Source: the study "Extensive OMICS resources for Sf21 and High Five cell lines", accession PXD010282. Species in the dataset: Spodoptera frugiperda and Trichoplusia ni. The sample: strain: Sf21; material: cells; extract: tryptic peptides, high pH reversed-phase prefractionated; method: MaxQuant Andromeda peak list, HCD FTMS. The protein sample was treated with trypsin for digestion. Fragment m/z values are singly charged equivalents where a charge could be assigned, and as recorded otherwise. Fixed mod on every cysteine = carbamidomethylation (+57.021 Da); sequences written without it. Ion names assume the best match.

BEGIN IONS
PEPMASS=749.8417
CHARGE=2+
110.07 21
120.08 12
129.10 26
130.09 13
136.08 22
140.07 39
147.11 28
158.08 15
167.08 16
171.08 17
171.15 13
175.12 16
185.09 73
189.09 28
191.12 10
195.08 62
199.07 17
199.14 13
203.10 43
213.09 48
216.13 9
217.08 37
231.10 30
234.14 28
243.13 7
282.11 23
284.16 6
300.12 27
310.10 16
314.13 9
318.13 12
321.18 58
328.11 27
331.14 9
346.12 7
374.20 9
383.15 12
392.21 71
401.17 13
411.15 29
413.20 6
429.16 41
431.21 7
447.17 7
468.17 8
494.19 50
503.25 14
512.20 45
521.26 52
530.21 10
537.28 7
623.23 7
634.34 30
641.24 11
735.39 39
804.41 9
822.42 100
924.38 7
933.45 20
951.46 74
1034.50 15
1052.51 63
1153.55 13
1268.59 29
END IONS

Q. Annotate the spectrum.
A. {"y1 +K": 147.11, "y2 +S": 234.14, "y3 +S": 321.18, "y4 +A": 392.21, "y5 +E": 521.26, "y6 +L": 634.34, "y7 +T": 735.39, "y8 +S": 822.42, "y9 +E": 951.46, "y10 +T": 1052.51, "y11 +T": 1153.55, "y12 +D": 1268.59, "b2 +ET": 231.10, "b3 +D": 346.12, "b4 +T": 447.17, "y1-H2O": 129.10, "y1-NH3": 130.09, "y2-H2O": 216.13, "y4-H2O": 374.20, "y5-H2O": 503.25, "y8-H2O": 804.41, "y9-H2O": 933.45, "y10-H2O": 1034.50, "b2-H2O": 213.09, "b3-H2O": 328.11, "b4-H2O": 429.16, "b5-H2O": 530.21, "a2": 203.10, "a3": 318.13, "internal-ST-H2O": 171.08, "internal-ST": 189.09, "internal-TD-H2O": 199.07, "internal-TD": 217.08, "internal-LE": 243.13, "internal-ESTL": 431.21}

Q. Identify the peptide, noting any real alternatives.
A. ETDTTESTLEASSK (prob. 0.99)

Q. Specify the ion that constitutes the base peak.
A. The peak at m/z 822.42 comes from y8, that is, the last 8 residues (STLEASSK), charge 1+.

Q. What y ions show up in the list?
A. y1, y2, y3, y4, y5, y6, y7, y8, y9, y10, y11 and y12.

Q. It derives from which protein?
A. Hemolin (LOC118275461, A0A9R0EXC1, Spodoptera frugiperda), residues 914 to 927.

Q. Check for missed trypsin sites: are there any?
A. No.